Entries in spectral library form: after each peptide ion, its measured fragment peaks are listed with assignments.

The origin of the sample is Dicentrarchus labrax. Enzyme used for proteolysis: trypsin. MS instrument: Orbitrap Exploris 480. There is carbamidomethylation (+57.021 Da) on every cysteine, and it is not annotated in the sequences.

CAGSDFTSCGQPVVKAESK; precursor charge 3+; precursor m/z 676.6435
120.081 13 Imm-F
129.102 28 y_1-H2O
130.086 9 y_1-NH3
133.043 47 a_1
141.066 21
147.113 21 y_1
157.133 12
169.133 11 int PV-CO
185.128 9
187.054 11
197.128 9 int PV
204.080 87 a_2
215.048 5
218.150 8
232.075 41 b_2
234.145 30 y_2
235.084 7
248.069 9 int SC
260.087 5 int GSD
272.069 5
289.096 20 b_3
296.197 6 int PVV
322.117 6
346.117 10 int CGQ
363.187 6 y_3
370.138 8
404.649 7
424.292 6 int PVVK
429.258 27 y_8^2
433.150 6 int SCGQ
434.225 19 y_4
491.154 8 b_5
495.327 5 int PVVKA
508.206 5
562.320 24 y_5
584.295 6
601.810 6 y_11^2
624.372 12 int PVVKAE
638.221 7 b_6
645.332 11 y_12^2
661.388 22 y_6
667.349 6
695.852 12 y_13^2
711.409 7
721.255 6 b_7-H2O
739.264 6
753.326 5
760.465 7
769.389 11 y_14^2
808.293 6 b_8-H2O
826.901 7 y_15^2
839.489 5
857.509 100 y_8
870.420 6 y_16^2
890.428 5
898.929 25 y_17^2
934.453 6 y_18^2
950.466 5
1042.591 18 y_10
1068.505 6
1202.625 10 y_11
1205.600 5
1289.650 14 y_12
1390.698 5 y_13
Est. probability: 99%

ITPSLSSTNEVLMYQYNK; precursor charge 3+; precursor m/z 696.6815
120.081 7
129.102 38 y_1-H2O
130.086 15 y_1-NH3
136.075 35 Imm-Y
142.123 21
147.113 26 y_1
153.066 7
157.097 7 int PS-CO
167.081 10 int PS-H2O
169.133 11
171.076 58
185.092 15 int PS
185.165 7
187.144 64 a_2
201.123 7 int SL
213.087 9
215.139 50 b_2
217.137 11 int LM-CO
226.119 8
244.093 13 int NE
244.129 8 y_2-NH3
245.131 8 int LM
251.102 15
261.155 27 y_2
267.115 9
280.165 14 int PSL-H2O
292.129 23 int YQ
298.175 10 int PSL
367.197 8
385.208 14 int PSLS
408.690 17
423.168 12 int MYQ
424.220 37 y_3
454.230 7
496.241 13
534.271 7 y_4-H2O
535.253 18 y_4-NH3
536.249 8
537.266 7
552.279 26 y_4
555.278 11
593.295 10
669.320 6
687.332 14
699.324 6
715.340 76 y_5
781.345 6
795.895 39
798.363 12
799.352 14
816.373 56
846.381 89 y_6
897.431 7
915.442 24
917.513 12
933.426 8
941.443 9
959.466 100 y_7
1012.500 7 b_10-H2O
1028.529 10
1030.504 21 b_10
1058.533 20 y_8
1129.578 10 b_11
1187.578 6 y_9
Est. probability: 99%

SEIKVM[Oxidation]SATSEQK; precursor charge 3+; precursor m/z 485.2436
120.081 4
126.055 15
129.102 100 y_1-H2O
130.086 19 y_1-NH3
131.081 11
136.076 16
147.113 26 y_1
154.050 14
158.093 7
159.077 7
171.076 18
175.119 45
186.123 6
189.087 60 a_2
204.134 21
217.082 35 b_2
240.133 5
242.187 7
257.162 6 y_2-H2O
258.143 11 y_2-NH3
275.171 11 y_2
283.144 9
299.140 6
300.141 12
305.163 8
311.139 7
321.157 7
322.155 9
341.254 4 int IKV
347.168 4
349.666 4
355.686 5
424.291 4
450.214 6
467.235 6
468.223 18
475.293 4
476.242 7
476.753 5
477.732 5
491.246 10 y_4
562.783 17 y_10^2
583.298 7
587.826 5
592.293 20 y_5
610.825 7
619.330 18 y_11^2
636.233 5
659.357 4
663.339 6
674.847 4 y_12-H2O^2
677.358 4
698.320 9
737.279 6
750.361 14 y_7
764.279 5
765.267 17
791.405 4
822.280 10
833.405 6 y_8-CH4SO
840.438 5
897.398 10 y_8
932.465 8 y_9-CH4SO
996.471 14 y_9
Est. probability: 99%

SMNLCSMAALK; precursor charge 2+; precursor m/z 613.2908
120.081 13
129.102 26 y_1-H2O
130.066 4
130.086 11 y_1-NH3
133.043 8 Imm-C(cam)
136.076 24
143.081 100 int AA
147.113 24 y_1
157.133 4
159.091 6
171.076 5
175.119 8
182.045 3
183.113 6
191.085 89 a_2
200.139 30 int NL-CO
219.080 40 b_2
228.134 8 int NL
237.123 24
244.165 8
246.091 8 int MN
260.197 14 y_2
265.118 4
274.122 5 int LC
290.116 4 int SMA
331.235 14 y_3
333.122 34 b_3
359.175 4 int MNL
361.100 3 int CSM-H2O
361.154 6 int LCS
374.243 3
379.110 4 int CSM
388.163 5 int NLC
393.224 5
401.182 5
402.271 14 y_4
418.213 3 a_4
446.203 7 b_4
447.226 3
450.147 4 int CSMA
503.177 3
521.184 8
533.313 9 y_5
557.293 4
620.342 36 y_6
634.265 4
660.238 4
662.389 3
677.279 3
731.280 4
748.320 4
763.355 3
780.374 80 y_7
787.863 3
792.446 4
893.457 29 y_8
903.446 11
904.429 5
908.410 4
921.487 3
990.475 15 y_9-NH3
1007.500 46 y_9
1018.472 3
1149.505 7
Est. probability: 99%